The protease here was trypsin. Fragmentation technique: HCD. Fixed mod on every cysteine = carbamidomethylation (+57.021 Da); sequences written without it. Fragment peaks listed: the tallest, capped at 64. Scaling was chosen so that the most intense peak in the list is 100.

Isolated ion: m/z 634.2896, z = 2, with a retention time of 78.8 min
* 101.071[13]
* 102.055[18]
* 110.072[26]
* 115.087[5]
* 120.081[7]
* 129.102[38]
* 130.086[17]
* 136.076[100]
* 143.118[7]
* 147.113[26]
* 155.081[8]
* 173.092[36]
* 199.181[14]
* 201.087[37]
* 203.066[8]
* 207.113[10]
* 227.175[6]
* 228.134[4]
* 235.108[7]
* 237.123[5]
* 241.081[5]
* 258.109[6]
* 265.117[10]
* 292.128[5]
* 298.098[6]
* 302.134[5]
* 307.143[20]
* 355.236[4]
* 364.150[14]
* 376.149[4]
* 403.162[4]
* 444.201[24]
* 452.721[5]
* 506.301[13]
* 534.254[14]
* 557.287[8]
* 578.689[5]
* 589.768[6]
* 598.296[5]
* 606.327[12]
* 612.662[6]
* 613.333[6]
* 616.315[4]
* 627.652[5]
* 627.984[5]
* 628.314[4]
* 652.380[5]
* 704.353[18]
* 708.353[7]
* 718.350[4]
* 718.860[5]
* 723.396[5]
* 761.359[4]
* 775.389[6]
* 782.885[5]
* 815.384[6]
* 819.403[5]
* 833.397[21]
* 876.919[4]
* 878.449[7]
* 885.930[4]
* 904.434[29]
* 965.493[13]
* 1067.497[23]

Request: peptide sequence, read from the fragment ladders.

The neutral mass is 1266.565 Da for the 2+ precursor at m/z 634.2896.

Reading from the C-terminal end, the y series starts at water plus a proton (19.018):
y1 147.113: +128.095 = K
y2 307.143: +160.030 = C(+57.02)
y3 444.201: +137.058 = H
y4 557.287: +113.086 = L/I
y5 704.353: +147.066 = F
y6 833.397: +129.044 = E
y7 904.434: +71.037 = A
y8 1067.497: +163.063 = Y
Last y ion to whole peptide (MH+): 200.07 = a gap that fits A + E (order open)

The b series goes from the N-terminus, and its starting value is a proton (1.007):
b2 201.087: +200.080 = a gap that fits A + E (order open)
b3 364.150: +163.063 = Y

Together the steps give [200.080]YAEFLHCK, with each open stretch written as its mass. Read L as L or I.

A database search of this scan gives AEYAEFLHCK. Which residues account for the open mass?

200.080 = AE (calculated 200.080)
Whole peptide: calculated 1266.570 Da, measured 1266.565.

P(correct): 99%
Marked peaks: 102.055 [immonium E], 110.072 [immonium H], 120.081 [immonium F], 129.102 [y(1)-H2O], 130.086 [y(1)-NH3], 136.076 [immonium Y], 147.113 [y(1)], 173.092 [a(2)], 201.087 [b(2)], 207.113 [int. YA-CO], 235.108 [int. YA], 298.098 [int. HC], 307.143 [y(2)], 364.150 [b(3)], 444.201 [y(3)], 452.721 [y(7)^2+], 534.254 [y(8)^2+], 557.287 [y(4)], 589.768 [y(9)-H2O^2+], 704.353 [y(5)], 815.384 [y(6)-H2O], 833.397 [y(6)], 904.434 [y(7)], 1067.497 [y(8)]